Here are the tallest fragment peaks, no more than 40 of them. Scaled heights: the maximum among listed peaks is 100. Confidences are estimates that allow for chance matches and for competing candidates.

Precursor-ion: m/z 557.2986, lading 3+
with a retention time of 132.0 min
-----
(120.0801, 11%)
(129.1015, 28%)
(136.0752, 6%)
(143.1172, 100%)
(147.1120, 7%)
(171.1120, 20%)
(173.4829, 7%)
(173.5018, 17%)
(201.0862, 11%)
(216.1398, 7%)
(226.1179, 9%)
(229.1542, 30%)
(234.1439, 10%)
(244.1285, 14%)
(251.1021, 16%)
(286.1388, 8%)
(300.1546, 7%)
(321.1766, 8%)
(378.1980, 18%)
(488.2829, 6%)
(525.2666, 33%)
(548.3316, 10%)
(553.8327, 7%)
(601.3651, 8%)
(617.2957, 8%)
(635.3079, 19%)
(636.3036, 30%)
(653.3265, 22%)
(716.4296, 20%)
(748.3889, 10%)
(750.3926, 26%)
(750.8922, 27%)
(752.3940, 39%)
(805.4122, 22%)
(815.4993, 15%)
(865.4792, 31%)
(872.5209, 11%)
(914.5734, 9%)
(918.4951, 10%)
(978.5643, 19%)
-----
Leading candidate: GIDYDKLIVQFGSSK
Estimated confidence: almost certain
Other candidates: none close
Modified residues: none | Elemental formula: C76H120N18O24 | Theoretical neutral mass: 1668.8723 Da | Mass error: +1.0 ppm | Backbone bonds with an ion: 12 of 14 | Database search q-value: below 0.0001 | Source protein: Tryptophan--tRNA ligase, cytoplasmic (Wars1, P32921) | Species: Mus musculus | Measured neutral mass: 1668.874 Da | Stretches of unproven order: G1-I2, Y4-D5
Fragment matches:
a2: 143.1172
y7: 752.3940
y5: 525.2666
y8: 865.4792
y6-NH3: 636.3036
y1-H2O: 129.1015
y13(2+) isotope: 750.8922
y13(2+): 750.3926
y6: 653.3265
b7: 805.4122
b2: 171.1120
y9: 978.5643
y6-H2O: 635.3079
y4: 378.1980
int. DK: 244.1285
imm(F): 120.0801
b8: 918.4951
y2: 234.1439
b3: 286.1388
y3: 321.1766
y10(2+): 553.8327
y1: 147.1120
imm(Y): 136.0752

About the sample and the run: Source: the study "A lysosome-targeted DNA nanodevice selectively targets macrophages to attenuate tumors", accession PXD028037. The sample material stems from Mus musculus. Peptides were produced with trypsin as the protease. Fragmentation: HCD; instrument: Orbitrap Fusion Lumos.